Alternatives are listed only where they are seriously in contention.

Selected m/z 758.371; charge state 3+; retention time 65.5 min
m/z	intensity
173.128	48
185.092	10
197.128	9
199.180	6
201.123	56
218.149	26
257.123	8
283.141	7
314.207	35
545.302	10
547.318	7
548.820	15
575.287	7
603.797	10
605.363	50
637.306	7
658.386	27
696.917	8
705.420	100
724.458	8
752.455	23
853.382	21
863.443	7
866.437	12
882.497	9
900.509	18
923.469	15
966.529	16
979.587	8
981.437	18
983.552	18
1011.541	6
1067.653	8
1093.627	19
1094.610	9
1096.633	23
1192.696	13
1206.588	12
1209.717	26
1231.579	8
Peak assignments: 637.31: y4, 853.38: y6, 981.44: y7, 257.12: b2
Leading candidate: (cam)-AQLEGHAVQSTLQSEEWFR [35%]

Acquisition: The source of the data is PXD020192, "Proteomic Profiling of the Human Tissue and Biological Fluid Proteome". Organism(s): Homo sapiens. The sample: material: medulla oblongata; clinical group: normal. Digestion protease: trypsin. The instrument was Q Exactive HF, and the fragmentation method was HCD.